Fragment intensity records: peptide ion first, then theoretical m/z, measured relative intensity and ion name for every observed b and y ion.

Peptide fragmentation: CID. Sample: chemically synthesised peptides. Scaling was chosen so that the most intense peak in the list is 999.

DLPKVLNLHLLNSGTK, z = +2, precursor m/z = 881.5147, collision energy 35
248.160 1 y2+; 305.182 8 y3+
326.171 6 b3+; 392.214 27 y4+
435.246 3 y8++; 447.276 1 b8++
454.266 14 b4+; 506.257 65 y5+
515.806 5 b9++; 548.809 3 y10++
553.334 74 b5+; 572.348 9 b10++
605.351 9 y11++; 619.341 91 y6+
628.890 3 b11++; 654.885 13 y12++
666.419 61 b6+; 685.911 23 b12++
718.933 21 y13++; 729.427 7 b13++
732.425 105 y7+; 757.938 6 b14++
767.459 999 y14++; 780.461 12 b7+
808.462 36 b15++; 824.001 481 y15++
869.484 148 y8+; 893.545 16 b8+
982.568 82 y9+; 1030.604 49 b9+
1096.611 155 y10+; 1143.688 55 b10+
1209.695 216 y11+; 1256.772 46 b11+
1308.763 93 y12+; 1370.815 19 b12+
1436.858 14 y13+; 1457.848 8 b13+
1514.869 3 b14+; 1533.911 8 y14+
1615.917 2 b15+

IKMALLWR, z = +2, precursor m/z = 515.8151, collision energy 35
175.119 53 y1+; 242.186 178 b2+
279.178 2 b5++; 294.187 68 y4++
361.198 71 y2+; 373.227 113 b3+
395.226 17 y6++; 444.264 65 b4+
459.273 364 y7++; 474.282 205 y3+
557.348 70 b5+; 587.366 118 y4+
658.404 258 y5+; 670.432 54 b6+
789.444 999 y6+; 856.511 41 b7+
917.539 36 y7+

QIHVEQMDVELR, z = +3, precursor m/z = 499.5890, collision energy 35
175.119 62 y1+; 209.126 2 y3++
242.150 27 b2+; 258.661 65 y4++
288.203 164 y2+; 304.164 25 b5++
316.174 121 y5++; 368.193 313 b6++
379.209 85 b3+; 381.694 111 y6++
417.246 655 y3+; 433.713 288 b7++
445.724 164 y7++; 491.227 999 b8++
510.245 65 y8++; 516.314 589 y4+
540.761 201 b9++; 559.779 63 y9++
605.282 124 b10++; 607.320 125 b5+
628.309 301 y10++; 631.341 695 y5+
661.824 71 b11++; 735.378 305 b6+
762.381 214 y6+; 866.419 83 b7+
890.440 26 y7+; 981.446 45 b8+
1019.483 7 y8+; 1080.514 2 b9+

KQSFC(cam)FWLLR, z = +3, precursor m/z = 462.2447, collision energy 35
175.119 70 y1+; 201.147 131 y3++
246.134 46 b4++; 257.161 44 b2+
288.203 561 y2+; 294.187 434 y4++
326.150 427 b5++; 344.193 105 b3+
367.721 304 y5++; 399.684 555 b6++
401.287 941 y3+; 447.736 472 y6++
491.261 114 b4+; 492.723 929 b7++
521.271 130 y7++; 549.266 467 b8++
564.787 129 y8++; 587.366 999 y4+
605.807 72 b9++; 628.816 184 y9++
651.292 289 b5+; 734.435 342 y5+
798.360 260 b6+; 894.465 21 y6+
984.440 49 b7+; 1097.524 22 b8+

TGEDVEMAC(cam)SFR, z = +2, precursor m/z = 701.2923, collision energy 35
288.119 46 b3+; 322.187 50 y2+
386.167 10 y6++; 403.146 129 b4+
409.219 177 y3+; 500.223 9 y8++
502.214 195 b5+; 557.736 6 y9++
569.250 403 y4+; 622.258 31 y10++
631.257 140 b6+; 640.287 464 y5+
650.768 25 y11++; 762.297 117 b7+
771.328 565 y6+; 833.335 127 b8+
900.370 999 y7+; 993.365 79 b9+
999.439 179 y8+; 1080.397 29 b10+
1114.466 157 y9+; 1227.466 29 b11+
1243.508 15 y10+; 1300.530 3 y11+

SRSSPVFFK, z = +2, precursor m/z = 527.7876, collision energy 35
244.140 24 b2+; 258.132 8 b5++
294.181 307 y2+; 307.666 8 b6++
319.189 1 y5++; 331.172 24 b3+
381.201 80 b7++; 406.221 4 y7++
418.204 35 b4+; 441.250 287 y3+
454.735 40 b8++; 484.272 5 y8++
515.257 5 b5+; 540.318 8 y4+
614.326 444 b6+; 637.371 43 y5+
724.403 21 y6+; 761.394 999 b7+
811.435 107 y7+; 908.462 539 b8+

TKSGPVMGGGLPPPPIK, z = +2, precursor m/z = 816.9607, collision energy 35
230.150 13 b2+; 260.197 4 y2+
317.182 29 b3+; 357.250 86 y3+
374.203 41 b4+; 438.271 3 y9++
454.302 234 y4+; 471.256 12 b5+
493.260 5 b11++; 532.302 13 y11++
541.787 4 b12++; 551.355 194 y5+
570.325 64 b6+; 630.363 147 y13++
638.840 7 b14++; 648.408 999 y6+
658.873 23 y14++; 687.366 31 b15++
701.365 201 b7+; 702.389 120 y15++
743.908 40 b16++; 758.387 64 b8+
761.492 55 y7+; 766.437 97 y16++
818.513 2 y8+; 872.429 20 b10+
875.535 104 y9+; 932.556 559 y10+
985.514 604 b11+; 1063.597 273 y11+
1082.566 91 b12+; 1162.665 19 y12+
1179.619 83 b13+; 1259.718 163 y13+
1276.672 44 b14+; 1316.740 122 y14+
1373.725 3 b15+; 1403.771 285 y15+
1486.809 29 b16+

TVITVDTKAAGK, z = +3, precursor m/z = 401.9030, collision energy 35
138.089 1 y3++; 147.113 16 y1+
201.123 118 b2+; 204.134 1 y2+
275.171 2 y3+; 288.179 48 y6++
314.207 10 b3+; 345.693 5 y7++
346.208 10 y4+; 395.227 23 y8++
415.255 6 b4+; 445.751 48 y9++
465.269 3 b9++; 474.303 3 y5+
502.293 999 y10++; 514.324 5 b5+
529.298 20 b11++; 551.827 14 y11++
575.351 16 y6+; 629.350 9 b6+
690.378 3 y7+; 730.398 2 b7+
789.446 2 y8+; 858.493 1 b8+
890.494 1 y9+; 929.530 1 b9+

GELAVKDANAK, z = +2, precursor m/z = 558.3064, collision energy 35
187.071 67 b2+; 218.150 30 y2+
300.155 221 b3+; 323.680 20 y6++
332.193 29 y3+; 357.195 24 b7++
371.193 177 b4+; 373.214 50 y7++
392.714 12 b8++; 403.230 255 y4+
408.732 189 y8++; 449.735 30 b9++
465.274 999 y9++; 470.261 129 b5+
485.254 67 b10++; 518.257 350 y5+
529.796 82 y10++; 598.356 25 b6+
646.352 494 y6+; 713.383 270 b7+
745.420 402 y7+; 784.420 58 b8+
816.457 289 y8+; 898.463 81 b9+
929.541 67 y9+; 969.500 130 b10+

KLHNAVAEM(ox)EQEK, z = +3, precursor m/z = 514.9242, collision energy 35
147.113 11 y1+; 190.126 3 b3++
202.611 4 y3++; 242.186 25 b2+
247.148 36 b4++; 267.132 5 y4++
276.155 64 y2+; 282.666 314 b5++
332.200 922 b6++; 340.650 78 y5++
367.719 417 b7++; 379.245 100 b3+
404.214 72 y3+; 405.171 141 y6++
432.240 529 b8++; 440.689 492 y7++
490.224 201 y8++; 505.758 242 b9++
525.742 18 y9++; 533.257 195 y4+
564.325 293 b5+; 570.279 140 b10++
582.764 53 y10++; 634.309 176 b11++
651.293 89 y11++; 663.394 324 b6+
680.292 418 y5+; 698.830 376 b12++
707.835 86 y12++; 734.431 156 b7+
809.335 429 y6+; 863.473 77 b8+
880.372 999 y7+; 979.440 119 y8+
1010.509 5 b9+; 1050.477 10 y9+
1139.551 2 b10+; 1164.520 7 y10+

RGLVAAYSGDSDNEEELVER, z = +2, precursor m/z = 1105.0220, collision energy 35
327.214 3 b3+; 403.230 1 y3+
426.282 18 b4+; 497.319 26 b5+
516.314 123 y4+; 568.357 33 b6+
645.357 118 y5+; 653.805 5 b13++
696.300 4 y12++; 718.326 7 b14++
731.420 41 b7+; 739.816 3 y13++
774.399 173 y6+; 782.847 6 b15++
818.452 41 b8+; 821.347 3 y14++
875.473 25 b9+; 892.384 28 y16++
903.442 25 y7+; 953.445 1 b18++
990.500 999 b10+; 998.461 2 y18++
1017.485 687 y8+; 1026.971 4 y19++
1077.532 40 b11+; 1132.512 24 y9+
1192.559 646 b12+; 1219.544 857 y10+
1306.602 39 b13+; 1334.571 15 y11+
1391.592 52 y12+; 1435.645 135 b14+
1478.624 43 y13+; 1564.687 116 b15+
1641.688 44 y14+; 1693.730 92 b16+
1712.725 31 y15+; 1783.762 25 y16+
1806.814 49 b17+; 1905.882 20 b18+
1995.914 12 y18+

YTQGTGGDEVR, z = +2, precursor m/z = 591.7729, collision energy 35
175.119 40 y1+; 265.118 202 b2+
274.187 135 y2+; 367.177 8 y7++
393.177 87 b3+; 403.230 82 y3+
450.198 89 b4+; 459.717 802 y9++
510.241 181 y10++; 518.257 34 y4+
551.246 177 b5+; 575.278 238 y5+
608.267 20 b6+; 632.300 576 y6+
665.289 13 b7+; 733.348 262 y7+
780.316 60 b8+; 790.369 999 y8+
909.358 54 b9+; 918.428 335 y9+
1008.427 37 b10+; 1019.475 36 y10+